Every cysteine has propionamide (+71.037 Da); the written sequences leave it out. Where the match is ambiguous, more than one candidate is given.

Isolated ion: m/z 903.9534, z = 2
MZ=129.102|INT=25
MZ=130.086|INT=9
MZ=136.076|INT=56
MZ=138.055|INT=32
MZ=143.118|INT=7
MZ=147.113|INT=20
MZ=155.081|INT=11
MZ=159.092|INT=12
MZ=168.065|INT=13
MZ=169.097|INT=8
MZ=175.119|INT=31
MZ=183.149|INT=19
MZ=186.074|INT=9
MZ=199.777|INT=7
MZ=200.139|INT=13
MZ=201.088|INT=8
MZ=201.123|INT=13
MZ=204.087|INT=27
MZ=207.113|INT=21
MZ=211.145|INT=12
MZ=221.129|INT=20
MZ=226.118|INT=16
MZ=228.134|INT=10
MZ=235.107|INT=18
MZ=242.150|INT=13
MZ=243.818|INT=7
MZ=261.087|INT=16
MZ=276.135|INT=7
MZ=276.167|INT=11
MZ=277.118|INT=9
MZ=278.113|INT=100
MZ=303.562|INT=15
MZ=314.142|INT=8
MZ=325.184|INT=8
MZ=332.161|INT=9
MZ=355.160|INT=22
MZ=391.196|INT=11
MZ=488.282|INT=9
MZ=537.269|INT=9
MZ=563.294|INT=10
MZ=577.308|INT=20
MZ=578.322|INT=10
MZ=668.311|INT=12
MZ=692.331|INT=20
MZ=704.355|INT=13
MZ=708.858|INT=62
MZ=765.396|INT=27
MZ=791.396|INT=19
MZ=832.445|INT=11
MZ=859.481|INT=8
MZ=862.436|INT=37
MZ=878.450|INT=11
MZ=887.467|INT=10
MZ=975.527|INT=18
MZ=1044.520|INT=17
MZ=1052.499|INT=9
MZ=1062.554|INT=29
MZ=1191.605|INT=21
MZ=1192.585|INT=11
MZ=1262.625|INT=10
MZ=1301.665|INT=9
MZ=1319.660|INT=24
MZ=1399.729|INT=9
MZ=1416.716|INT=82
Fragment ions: y1 +R 175.119, y2 +T 276.167, y4 +W[Oxidation]V 577.308, y5 +D 692.331, y6 +V 791.396, y7 +A 862.436, y8 +L 975.527, y9 +S 1062.554, y10 +E 1191.605, y11 +A 1262.625, y12 +G 1319.660, y13 +P 1416.716, y13^2+ 708.858, y14^2+ +L 765.396, b2 +YN 278.113, b3 +L 391.196, y12-18 1301.665, b2-17 261.087, int(PG) 155.081, int(LP-28) 183.149, int(NL-28) 200.139, int(AE) 201.088, int(SL) 201.123, int(LP) 211.145, int(PGA) 226.118, int(NL) 228.134, int(NLP) 325.184, int(PGAE) 355.160, immonium Y 136.076, immonium W 159.092
Rank 1: YNLPGAESLAVDW[Oxidation]VTR
ID confidence: leaning

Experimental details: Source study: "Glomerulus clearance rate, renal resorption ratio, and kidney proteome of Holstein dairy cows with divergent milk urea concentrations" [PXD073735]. Taxon: Bos taurus. The study asks why Holstein dairy cows with high milk urea concentrations have lower renal clearance of urea, uric acid and creatinine. It compares renal clearance and the kidney cortex and medulla proteome of 9 high-milk-urea cows with 9 low-milk-urea cows kept on the same diet. Sample conditions: strain: German Holstein; material: kidney cortex and medulla; medium: total mixed ration, 15% crude protein. The proteins had been digested by trypsin. Instrument used: Q Exactive HF.